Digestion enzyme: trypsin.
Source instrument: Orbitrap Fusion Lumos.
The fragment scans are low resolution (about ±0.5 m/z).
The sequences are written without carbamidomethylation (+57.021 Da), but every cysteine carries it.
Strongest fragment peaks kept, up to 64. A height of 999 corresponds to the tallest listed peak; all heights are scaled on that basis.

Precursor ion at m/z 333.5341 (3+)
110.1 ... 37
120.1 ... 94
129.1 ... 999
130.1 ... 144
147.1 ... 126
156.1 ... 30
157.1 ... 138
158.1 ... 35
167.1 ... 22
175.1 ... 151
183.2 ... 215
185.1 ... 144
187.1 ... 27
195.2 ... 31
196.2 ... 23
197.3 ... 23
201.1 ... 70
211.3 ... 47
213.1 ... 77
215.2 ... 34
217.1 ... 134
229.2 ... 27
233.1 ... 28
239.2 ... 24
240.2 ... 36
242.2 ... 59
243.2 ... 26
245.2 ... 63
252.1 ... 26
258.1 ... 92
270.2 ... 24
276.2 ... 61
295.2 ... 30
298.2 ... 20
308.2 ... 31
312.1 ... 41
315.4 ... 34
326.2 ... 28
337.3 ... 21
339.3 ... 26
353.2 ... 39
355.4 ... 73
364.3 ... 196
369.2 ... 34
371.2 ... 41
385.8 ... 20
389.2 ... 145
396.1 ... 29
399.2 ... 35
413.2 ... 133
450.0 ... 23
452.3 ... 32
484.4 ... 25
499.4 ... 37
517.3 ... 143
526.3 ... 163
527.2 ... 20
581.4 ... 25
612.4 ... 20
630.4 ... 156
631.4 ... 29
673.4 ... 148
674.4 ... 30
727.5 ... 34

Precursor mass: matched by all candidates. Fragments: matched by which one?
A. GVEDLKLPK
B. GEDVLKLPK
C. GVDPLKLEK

C. Matches among the b and y ions: 3 for A, 3 for B and 11 for C.

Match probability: 99%
Identified fragments: 129.1 is a2+ or y1-H2O+; 147.1 is y1+; 157.1 is b2+; 185.1 is b4++; 258.1 is y2-H2O+; 276.2 is y2+; 364.3 is y6++; 369.2 is b4+; 371.2 is y3-H2O+; 389.2 is y3+; 413.2 is y7-NH3++ or y7-H2O++; 517.3 is y4+; 630.4 is y5+; 631.4 is y5+ M+1; 727.5 is y6+